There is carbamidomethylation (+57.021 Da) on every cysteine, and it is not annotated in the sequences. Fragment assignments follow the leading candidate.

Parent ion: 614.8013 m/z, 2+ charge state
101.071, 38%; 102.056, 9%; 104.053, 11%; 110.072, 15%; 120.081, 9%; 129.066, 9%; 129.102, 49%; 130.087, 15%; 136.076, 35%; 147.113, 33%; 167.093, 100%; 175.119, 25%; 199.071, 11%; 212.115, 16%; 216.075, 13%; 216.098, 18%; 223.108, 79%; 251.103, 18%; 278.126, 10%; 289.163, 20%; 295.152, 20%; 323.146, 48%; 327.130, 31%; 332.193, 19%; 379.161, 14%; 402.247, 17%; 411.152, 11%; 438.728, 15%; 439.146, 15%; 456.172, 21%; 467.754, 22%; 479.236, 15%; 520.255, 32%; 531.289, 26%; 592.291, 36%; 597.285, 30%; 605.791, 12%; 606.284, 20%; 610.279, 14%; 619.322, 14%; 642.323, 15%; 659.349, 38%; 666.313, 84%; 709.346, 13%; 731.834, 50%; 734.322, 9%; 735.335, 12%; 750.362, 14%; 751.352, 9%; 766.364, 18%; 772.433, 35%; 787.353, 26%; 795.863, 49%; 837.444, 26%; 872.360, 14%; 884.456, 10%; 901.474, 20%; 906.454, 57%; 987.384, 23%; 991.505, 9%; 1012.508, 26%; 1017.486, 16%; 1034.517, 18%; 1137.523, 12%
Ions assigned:
- y1, 175.119
- y2, 289.163
- y3, 402.247
- y4, 531.289
- y5, 659.349
- b2, 216.098
- y5-17, 642.323
- b2-17, 199.071
- b3-17, 327.130
- b4-17, 456.172
- parent-18^2, 605.791
- parent-17^2, 606.284
- imm(Q), 101.071
- imm(E), 102.056
Proposed peptide: TNQEPQEINR (very high)
Mods: none | Molecular formula: C49H81N17O20 | Monoisotopic mass: 1227.5844 Da | Backbone bonds with an ion: 6 of 9 | Protein match: Annexin (Anxa2, Q3UCD3) | Residues: 136-145 | Precursor neutral mass: 1227.588 Da

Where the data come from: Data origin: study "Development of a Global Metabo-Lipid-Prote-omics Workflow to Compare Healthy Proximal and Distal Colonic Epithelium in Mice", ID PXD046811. Origin (species): Mus musculus. Sample conditions: genotype: wild type; health: healthy. The peptides come from proteins digested with trypsin. The instrument in this experiment was Q Exactive HF-X; ions were fragmented by HCD.